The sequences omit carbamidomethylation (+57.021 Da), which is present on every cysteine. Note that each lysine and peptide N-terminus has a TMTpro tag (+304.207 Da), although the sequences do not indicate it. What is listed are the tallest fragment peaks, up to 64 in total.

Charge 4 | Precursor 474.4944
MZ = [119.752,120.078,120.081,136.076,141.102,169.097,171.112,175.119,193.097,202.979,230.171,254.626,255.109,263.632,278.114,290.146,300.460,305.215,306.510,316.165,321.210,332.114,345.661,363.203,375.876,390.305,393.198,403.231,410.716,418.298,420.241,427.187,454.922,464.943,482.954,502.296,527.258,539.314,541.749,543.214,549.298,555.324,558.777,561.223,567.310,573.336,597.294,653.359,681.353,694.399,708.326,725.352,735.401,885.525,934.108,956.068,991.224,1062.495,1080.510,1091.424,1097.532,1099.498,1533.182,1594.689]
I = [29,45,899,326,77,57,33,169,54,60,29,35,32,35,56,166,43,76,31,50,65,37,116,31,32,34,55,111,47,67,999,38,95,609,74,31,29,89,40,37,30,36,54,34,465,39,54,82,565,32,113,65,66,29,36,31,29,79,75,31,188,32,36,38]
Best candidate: DFNVGGYIQAVLDR with an aluminium ion in place of three protons (+23.958 Da); the site is not settled
Confidence in the match: good
Fragment assignments: {"120.081": "immonium F", "136.076": "immonium Y", "171.112": "internal AV", "175.119": "y1", "254.626": "y4-H2O(2+)", "263.632": "y4(2+)", "278.114": "internal GGY", "290.146": "y5-H2O(2+)", "305.215": "tag ion", "410.716": "y7-H2O(2+)", "420.241": "b1", "427.187": "y3", "539.314": "a2", "549.298": "b2-H2O", "567.310": "b2", "597.294": "y5", "653.359": "a3", "681.353": "b3", "708.326": "y6-NH3", "725.352": "y6", "1097.532": "y10-H2O"}

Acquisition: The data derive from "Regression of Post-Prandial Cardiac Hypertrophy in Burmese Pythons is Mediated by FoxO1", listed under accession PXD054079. The analysed material came from Python bivittatus. Conditions of this sample: material: heart ventricle tissue; mixed: pooled feeding timepoints (TMT multiplex). The digest was prepared with trypsin. The spectra were recorded on Q Exactive HF-X. Charge deconvolution was applied to those fragments whose charge was readable.